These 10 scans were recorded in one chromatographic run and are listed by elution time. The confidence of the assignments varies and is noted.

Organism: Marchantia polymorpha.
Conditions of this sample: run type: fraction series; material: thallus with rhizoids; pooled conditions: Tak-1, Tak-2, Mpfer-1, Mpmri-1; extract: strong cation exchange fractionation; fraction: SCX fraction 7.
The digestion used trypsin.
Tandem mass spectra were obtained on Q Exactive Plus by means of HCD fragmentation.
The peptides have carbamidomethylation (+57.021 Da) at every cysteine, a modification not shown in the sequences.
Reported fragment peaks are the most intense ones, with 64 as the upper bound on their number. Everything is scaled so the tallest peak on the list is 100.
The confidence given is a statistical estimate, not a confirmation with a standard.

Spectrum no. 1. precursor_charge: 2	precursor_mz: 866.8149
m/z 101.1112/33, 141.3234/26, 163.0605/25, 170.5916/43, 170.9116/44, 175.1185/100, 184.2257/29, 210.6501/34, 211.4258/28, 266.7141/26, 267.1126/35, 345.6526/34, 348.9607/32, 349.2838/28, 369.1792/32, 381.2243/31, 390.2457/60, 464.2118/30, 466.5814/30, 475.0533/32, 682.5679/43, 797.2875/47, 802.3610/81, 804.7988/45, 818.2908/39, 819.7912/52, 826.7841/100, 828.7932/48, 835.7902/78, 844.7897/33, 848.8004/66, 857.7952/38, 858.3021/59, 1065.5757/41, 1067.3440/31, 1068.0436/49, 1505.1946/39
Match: no reliable match

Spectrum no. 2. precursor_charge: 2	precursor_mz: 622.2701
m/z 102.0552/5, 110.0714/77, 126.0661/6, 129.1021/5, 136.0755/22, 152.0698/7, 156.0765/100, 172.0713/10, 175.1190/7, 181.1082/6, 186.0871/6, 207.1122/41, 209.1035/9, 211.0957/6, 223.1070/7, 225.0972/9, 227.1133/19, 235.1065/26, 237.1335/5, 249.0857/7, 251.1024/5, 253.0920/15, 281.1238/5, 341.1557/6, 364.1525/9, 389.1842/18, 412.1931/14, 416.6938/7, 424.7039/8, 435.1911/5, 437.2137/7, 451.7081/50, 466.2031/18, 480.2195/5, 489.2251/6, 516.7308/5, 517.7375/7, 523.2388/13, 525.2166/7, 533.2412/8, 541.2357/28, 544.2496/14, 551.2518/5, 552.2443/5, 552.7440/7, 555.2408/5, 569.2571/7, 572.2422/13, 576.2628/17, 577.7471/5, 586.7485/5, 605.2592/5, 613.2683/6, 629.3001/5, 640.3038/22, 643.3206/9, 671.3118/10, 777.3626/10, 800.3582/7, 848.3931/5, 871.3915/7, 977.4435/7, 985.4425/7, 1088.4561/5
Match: unknown

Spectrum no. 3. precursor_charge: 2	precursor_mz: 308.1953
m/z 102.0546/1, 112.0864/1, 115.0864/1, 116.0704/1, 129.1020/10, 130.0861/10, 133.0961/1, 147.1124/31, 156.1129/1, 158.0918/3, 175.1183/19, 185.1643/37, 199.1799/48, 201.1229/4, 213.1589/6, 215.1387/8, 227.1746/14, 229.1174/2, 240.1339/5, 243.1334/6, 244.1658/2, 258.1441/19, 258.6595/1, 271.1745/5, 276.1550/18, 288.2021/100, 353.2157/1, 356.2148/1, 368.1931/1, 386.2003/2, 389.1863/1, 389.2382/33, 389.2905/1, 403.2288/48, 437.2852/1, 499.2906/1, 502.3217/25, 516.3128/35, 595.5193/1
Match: VIGAAGK
Assignment confidence: low, 40%
Peak labels: y1 at 147.11, y5 at 403.23, y6 at 516.31, y6^2 at 258.66, b2 at 213.16, y1-H2O at 129.10, y1-NH3 at 130.09, y3-NH3 at 258.14, y5-NH3 at 386.20, y6-NH3 at 499.29, a2 at 185.16

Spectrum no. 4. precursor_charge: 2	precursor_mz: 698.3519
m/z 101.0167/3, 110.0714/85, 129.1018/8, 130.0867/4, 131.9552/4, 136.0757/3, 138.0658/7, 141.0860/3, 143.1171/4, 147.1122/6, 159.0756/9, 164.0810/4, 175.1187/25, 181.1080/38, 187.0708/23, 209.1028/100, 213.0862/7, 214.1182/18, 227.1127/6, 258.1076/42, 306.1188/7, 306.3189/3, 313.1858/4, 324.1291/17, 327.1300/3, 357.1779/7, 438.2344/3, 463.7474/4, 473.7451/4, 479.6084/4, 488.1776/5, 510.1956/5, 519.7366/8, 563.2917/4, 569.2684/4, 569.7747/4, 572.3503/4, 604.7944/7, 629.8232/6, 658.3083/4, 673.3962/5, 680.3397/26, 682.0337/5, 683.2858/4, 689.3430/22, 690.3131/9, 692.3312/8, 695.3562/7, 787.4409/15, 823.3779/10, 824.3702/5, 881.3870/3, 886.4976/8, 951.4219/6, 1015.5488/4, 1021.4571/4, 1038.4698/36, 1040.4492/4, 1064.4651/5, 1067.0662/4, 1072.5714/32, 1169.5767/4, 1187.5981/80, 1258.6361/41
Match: unknown

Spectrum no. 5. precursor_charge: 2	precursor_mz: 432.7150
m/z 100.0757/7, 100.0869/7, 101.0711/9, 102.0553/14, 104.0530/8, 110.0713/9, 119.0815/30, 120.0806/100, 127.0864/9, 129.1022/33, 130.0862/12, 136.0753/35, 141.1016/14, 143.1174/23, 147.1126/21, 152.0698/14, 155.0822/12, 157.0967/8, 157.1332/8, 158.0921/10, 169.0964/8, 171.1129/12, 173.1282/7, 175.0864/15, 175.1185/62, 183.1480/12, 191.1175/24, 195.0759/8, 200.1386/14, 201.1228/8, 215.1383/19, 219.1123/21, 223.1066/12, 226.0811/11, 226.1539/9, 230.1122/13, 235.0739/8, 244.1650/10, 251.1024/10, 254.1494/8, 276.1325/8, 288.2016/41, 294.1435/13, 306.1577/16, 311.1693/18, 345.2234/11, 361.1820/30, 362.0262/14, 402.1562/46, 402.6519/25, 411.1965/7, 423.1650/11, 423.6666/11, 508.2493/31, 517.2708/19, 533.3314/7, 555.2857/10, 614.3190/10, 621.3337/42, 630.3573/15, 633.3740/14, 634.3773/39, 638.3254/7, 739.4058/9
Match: ENLFADR
Assignment confidence: low, 55%
Alternatives: DQIFDAR, very low, 10%
Another sequence also explains some of the peaks.
Peak labels, assuming the first: y1 at 175.12, y3 at 361.18, y4 at 508.25, y5 at 621.33, y5^2 at 311.17, y1-NH3 at 158.09, b2-H2O at 226.08, a1 at 102.06, imm F at 120.08

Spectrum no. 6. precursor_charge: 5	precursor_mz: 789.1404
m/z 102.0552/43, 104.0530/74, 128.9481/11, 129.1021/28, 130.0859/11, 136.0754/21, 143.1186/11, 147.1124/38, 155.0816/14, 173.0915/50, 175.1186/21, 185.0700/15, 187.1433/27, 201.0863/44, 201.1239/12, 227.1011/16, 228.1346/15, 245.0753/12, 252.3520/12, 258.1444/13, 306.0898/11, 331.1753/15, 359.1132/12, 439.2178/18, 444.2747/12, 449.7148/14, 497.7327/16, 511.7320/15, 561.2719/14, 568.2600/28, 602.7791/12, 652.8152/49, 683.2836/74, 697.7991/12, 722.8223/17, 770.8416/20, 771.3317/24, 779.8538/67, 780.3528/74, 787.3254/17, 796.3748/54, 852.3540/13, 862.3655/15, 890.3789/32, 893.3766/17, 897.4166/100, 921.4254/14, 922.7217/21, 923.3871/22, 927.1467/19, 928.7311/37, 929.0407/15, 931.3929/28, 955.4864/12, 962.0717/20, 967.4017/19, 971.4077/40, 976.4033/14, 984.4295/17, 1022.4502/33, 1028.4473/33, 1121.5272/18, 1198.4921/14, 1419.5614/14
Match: unassigned

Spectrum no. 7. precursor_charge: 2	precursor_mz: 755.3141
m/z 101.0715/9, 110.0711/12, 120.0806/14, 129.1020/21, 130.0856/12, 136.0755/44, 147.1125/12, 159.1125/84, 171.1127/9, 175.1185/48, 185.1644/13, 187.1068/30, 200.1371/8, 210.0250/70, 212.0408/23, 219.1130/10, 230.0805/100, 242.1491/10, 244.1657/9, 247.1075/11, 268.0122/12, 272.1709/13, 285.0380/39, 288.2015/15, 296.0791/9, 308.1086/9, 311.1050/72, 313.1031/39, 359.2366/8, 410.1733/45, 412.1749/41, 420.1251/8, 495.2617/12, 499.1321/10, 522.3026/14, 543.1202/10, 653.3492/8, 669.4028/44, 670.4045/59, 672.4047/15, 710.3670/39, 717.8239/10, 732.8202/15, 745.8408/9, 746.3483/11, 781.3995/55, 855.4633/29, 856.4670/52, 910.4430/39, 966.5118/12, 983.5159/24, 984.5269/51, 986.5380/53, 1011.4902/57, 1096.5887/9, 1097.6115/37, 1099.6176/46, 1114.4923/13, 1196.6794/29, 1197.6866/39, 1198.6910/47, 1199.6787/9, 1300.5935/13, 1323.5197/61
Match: not identified

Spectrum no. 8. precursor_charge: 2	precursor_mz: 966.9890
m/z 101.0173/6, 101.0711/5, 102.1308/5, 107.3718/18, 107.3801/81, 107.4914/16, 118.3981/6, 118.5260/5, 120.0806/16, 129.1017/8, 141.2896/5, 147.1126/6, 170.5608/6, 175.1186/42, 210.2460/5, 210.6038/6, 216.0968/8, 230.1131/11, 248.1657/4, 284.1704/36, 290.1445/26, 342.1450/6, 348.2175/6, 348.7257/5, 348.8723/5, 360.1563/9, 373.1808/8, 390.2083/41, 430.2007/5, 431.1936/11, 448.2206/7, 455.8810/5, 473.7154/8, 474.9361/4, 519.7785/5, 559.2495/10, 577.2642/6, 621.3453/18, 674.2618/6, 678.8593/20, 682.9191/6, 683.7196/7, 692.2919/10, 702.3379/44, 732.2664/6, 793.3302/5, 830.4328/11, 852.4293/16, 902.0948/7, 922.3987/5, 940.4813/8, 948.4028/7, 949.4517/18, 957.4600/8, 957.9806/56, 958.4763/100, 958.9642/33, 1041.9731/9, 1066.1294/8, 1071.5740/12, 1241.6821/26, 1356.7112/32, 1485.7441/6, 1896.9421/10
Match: no peptide assigned

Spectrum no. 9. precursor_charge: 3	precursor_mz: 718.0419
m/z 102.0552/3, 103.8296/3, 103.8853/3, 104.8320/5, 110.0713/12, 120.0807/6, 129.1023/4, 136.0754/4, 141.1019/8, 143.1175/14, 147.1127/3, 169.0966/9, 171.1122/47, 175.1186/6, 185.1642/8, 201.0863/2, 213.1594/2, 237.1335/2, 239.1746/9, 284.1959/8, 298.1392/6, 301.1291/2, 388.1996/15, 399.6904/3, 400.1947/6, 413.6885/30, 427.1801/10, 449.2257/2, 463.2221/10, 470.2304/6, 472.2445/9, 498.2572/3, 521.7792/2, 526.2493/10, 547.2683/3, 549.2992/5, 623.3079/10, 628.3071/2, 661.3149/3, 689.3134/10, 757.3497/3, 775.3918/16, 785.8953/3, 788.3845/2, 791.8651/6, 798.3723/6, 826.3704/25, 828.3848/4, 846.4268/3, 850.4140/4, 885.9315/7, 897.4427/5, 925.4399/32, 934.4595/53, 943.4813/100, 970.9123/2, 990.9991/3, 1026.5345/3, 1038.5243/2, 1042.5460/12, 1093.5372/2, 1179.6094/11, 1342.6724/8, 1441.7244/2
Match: no peptide assigned

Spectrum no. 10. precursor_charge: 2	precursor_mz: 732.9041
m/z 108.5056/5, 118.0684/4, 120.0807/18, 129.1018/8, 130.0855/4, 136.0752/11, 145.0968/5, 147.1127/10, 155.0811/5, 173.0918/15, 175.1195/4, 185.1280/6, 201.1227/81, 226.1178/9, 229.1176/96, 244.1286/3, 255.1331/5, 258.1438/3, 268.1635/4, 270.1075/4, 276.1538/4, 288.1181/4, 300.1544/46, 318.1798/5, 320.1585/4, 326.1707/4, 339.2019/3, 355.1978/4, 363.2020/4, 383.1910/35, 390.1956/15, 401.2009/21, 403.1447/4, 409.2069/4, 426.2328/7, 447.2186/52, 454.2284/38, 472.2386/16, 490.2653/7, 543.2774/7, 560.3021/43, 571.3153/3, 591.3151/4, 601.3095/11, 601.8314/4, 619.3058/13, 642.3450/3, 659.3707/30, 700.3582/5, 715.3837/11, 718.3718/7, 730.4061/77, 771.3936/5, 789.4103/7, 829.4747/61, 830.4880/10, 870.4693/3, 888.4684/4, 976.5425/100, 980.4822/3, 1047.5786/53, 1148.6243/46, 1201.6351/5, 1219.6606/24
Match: unidentified